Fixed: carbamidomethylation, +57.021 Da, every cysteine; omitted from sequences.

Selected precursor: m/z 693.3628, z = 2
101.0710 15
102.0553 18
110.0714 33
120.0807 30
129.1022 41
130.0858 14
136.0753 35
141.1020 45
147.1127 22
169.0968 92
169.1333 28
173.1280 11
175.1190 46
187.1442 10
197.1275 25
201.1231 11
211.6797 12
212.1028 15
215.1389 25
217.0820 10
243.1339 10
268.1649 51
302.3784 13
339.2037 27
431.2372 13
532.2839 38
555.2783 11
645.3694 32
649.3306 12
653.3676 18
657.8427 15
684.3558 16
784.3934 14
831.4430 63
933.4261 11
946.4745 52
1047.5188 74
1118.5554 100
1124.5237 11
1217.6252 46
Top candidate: APVATDWITQQR
Match probability: 0.99
Lower-ranked matches: none
Modified residues: none
Elemental formula: C61H96N18O19
Matched intensity: 72%
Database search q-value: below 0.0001
Source protein: Potassium channel subfamily T member 1 (Kcnt1, Q6ZPR4)
Annotated peaks: y9 = 1118.5554 | b2 = 169.0968 | y8 = 1047.5188 | y6 = 831.4430 | y7 = 946.4745 | b3 = 268.1649 | y10 = 1217.6252 | y1 = 175.1190 | a2 = 141.1020 | y4 = 532.2839 | y5 = 645.3694 | internal PV-CO = 169.1333 | b4 = 339.2037 | internal PV = 197.1275 | internal IT = 215.1389 | prec-H2O^2 = 684.3558 | immonium Q = 101.0710 | y11^2 = 657.8427 | y3 = 431.2372 | y11-NH3^2 = 649.3306 | b6 = 555.2783 | internal IT-CO = 187.1442 | internal TD = 217.0820

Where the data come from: Species in the dataset: Mus musculus and Rattus norvegicus. The sample: material: brain membrane fraction; treatment: none (input membranes); method: Q Exactive HF-X, HCD top25. Digest: trypsin. Fragment ions were generated by HCD.